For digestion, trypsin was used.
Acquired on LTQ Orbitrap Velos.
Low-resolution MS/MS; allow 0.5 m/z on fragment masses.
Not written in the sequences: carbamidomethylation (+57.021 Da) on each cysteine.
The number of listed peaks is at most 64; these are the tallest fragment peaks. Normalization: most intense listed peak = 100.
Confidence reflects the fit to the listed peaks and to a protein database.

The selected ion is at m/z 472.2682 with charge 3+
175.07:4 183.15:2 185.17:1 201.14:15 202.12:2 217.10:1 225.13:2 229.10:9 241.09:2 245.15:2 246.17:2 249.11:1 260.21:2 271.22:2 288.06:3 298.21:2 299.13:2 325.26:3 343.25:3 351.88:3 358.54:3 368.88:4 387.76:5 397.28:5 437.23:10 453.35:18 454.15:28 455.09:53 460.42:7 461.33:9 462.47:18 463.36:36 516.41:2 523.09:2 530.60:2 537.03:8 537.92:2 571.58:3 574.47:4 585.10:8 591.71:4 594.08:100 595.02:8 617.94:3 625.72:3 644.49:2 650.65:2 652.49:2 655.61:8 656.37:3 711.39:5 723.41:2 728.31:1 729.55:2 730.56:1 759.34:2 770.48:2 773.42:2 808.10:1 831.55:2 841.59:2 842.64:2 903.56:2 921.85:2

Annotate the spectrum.
a2 = 201.14; b2 = 229.10; y2 = 260.21; b3-H2O = 325.26; b3 = 343.25; y4 = 461.33; y10^2 = 537.03; y5 = 574.47; y11-H2O^2 = 585.10; y11^2 = 594.08; y12^2 = 650.65; b6 = 655.61; y8 = 831.55

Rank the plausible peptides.
DLNLKADALNSLK
Match probability: 99%
Could also be: none

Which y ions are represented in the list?
y2, y4, y5, y8, y10, y11 and y12.

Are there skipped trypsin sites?
missed=1; after K5.